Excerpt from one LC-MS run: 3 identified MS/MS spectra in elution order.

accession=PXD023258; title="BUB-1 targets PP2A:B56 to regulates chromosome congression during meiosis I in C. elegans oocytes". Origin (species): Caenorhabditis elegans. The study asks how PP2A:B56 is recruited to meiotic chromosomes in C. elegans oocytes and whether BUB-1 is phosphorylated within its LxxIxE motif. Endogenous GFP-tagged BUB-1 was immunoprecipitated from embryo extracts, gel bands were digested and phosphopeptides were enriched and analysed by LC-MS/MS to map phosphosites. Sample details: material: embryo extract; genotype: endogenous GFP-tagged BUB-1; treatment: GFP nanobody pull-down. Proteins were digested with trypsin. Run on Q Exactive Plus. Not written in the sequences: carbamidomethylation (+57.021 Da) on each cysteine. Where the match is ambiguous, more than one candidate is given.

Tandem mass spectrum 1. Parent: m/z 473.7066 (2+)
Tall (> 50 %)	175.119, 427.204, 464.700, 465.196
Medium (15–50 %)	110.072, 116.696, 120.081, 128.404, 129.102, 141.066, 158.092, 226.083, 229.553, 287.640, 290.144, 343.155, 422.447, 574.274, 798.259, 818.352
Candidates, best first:
1. QDEFHDR (90%)
Error: +4.8 ppm
Share of listed intensity explained: 80%
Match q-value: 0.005
Identified fragments: immonium H at 110.072, immonium F at 120.081, y(1)-NH3 at 158.092, y(1) at 175.119, b(2)-H2O at 226.083, y(4)²⁺ at 287.640, y(2) at 290.144, y(5)-H2O²⁺ at 343.155, y(3) at 427.204, p-H2O²⁺ at 464.700, p-NH3²⁺ at 465.196, y(4) at 574.274, y(6) at 818.352

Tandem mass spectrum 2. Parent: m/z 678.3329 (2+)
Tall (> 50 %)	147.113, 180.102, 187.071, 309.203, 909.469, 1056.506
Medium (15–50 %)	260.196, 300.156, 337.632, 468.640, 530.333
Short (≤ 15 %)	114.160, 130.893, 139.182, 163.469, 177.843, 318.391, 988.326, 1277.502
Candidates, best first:
1. DALM(+15.99)SNDSFVIK (90%)
Error: +5.4 ppm
Share of listed intensity explained: 54%
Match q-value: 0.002
Identified fragments: y(1) at 147.113, b(2) at 187.071, y(2) at 260.196, b(3) at 300.156, y(8) at 909.469, y(9) at 1056.506

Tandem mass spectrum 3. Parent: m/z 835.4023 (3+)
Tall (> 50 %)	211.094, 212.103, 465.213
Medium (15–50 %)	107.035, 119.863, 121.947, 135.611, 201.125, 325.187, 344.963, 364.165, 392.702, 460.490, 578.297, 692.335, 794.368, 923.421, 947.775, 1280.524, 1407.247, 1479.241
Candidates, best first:
1. LSIGADEIPNLTENNESEITGCK (90%)
Error: +4.1 ppm
Share of listed intensity explained: 41%
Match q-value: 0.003
Identified fragments: b(2) at 201.125, internal IPN at 325.187, y(3) at 364.165, y(4) at 465.213, y(5) at 578.297, y(7) at 794.368, y(8) at 923.421, y(11) at 1280.524